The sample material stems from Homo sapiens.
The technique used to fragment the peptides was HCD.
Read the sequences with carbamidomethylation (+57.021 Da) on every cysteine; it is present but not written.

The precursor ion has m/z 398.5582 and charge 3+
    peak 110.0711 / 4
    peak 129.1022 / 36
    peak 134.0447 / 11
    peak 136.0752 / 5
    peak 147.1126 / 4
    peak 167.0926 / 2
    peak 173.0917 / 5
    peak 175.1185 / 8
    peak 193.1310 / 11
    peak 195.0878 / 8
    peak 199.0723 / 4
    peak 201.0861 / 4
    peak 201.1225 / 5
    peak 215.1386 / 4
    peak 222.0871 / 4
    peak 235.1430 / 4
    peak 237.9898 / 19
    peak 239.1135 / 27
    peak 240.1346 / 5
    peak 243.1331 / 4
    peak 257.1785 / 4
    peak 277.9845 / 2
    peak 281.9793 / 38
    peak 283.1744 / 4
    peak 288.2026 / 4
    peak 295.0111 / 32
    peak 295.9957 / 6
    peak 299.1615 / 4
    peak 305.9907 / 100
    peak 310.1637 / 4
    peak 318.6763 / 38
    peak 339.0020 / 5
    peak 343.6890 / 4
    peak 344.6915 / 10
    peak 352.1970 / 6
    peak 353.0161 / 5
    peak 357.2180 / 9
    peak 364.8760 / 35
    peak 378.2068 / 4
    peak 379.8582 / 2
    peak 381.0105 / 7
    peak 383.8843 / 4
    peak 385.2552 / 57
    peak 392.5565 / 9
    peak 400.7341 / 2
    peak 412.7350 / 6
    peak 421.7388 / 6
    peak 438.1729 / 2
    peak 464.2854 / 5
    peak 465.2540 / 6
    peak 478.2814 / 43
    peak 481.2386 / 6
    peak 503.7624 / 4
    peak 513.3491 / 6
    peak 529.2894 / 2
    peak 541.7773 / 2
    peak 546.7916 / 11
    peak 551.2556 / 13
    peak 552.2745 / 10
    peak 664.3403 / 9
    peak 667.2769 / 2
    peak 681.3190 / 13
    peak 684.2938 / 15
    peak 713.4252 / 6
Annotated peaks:
ion	m/z
y1 +R	175.1185
y2 +L	288.2026
y3 +P	385.2552
y3 2+	193.1310
y4 +K	513.3491
y4 2+	257.1785
y6 +AE	713.4252
y6 2+	357.2180
y7 2+ +E	421.7388
y8 2+ +L	478.2814
y9 3+ +H	364.8760
b2 +TH	239.1135
b3 +L	352.1970
b4 +E	481.2386
b5 +A	552.2745
b6 +E	681.3190
y7-H2O 2+	412.7350
precursor-H2O 3+	392.5565
H immonium	110.0711
Plausible peptides:
#1 THLEAEKPLR [99%]
Modifications: none
Formula: C52H88N16O16
Calculated mass: 1192.6564 Da
Order taken from the database: none